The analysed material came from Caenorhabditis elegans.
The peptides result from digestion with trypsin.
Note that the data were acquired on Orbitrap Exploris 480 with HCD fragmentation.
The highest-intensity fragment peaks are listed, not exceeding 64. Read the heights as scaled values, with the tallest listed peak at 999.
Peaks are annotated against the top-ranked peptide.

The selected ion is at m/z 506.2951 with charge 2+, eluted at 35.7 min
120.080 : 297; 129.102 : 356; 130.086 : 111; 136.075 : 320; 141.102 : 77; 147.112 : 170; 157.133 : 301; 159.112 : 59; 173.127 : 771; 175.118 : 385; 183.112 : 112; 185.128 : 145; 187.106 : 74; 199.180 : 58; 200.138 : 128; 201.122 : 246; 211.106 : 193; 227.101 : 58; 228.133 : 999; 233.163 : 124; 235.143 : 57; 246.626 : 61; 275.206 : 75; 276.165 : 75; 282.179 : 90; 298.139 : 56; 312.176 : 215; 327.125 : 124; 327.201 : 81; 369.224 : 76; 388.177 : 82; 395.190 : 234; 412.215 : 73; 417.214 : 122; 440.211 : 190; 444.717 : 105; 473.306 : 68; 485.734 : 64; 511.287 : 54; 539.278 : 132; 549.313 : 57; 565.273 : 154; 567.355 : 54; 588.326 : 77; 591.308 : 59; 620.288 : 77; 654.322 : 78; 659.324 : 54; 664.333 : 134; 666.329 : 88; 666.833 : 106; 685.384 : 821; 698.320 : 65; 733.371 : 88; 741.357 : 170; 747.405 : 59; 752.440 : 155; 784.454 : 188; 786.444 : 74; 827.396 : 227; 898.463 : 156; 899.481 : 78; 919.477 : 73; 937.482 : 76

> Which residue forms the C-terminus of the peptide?
Residue: lysine (K).

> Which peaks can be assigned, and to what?
129.102 → y(1)-H2O
130.086 → y(1)-NH3
147.112 → y(1)
200.138 → a(2)
211.106 → b(2)-NH3
228.133 → b(2)
327.125 → int(PDN)
327.201 → b(3)
440.211 → int(PDNL)
473.306 → y(4)
511.287 → a(5)
539.278 → b(5)
588.326 → y(5)
685.384 → y(6)
784.454 → y(7)

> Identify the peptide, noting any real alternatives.
LNVPDNLVK
Estimated confidence: almost certain

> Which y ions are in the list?
y1, y4, y5, y6 and y7.

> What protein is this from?
Putative nudix hydrolase 6 (ndx-6, Q09297), residues 23 to 31.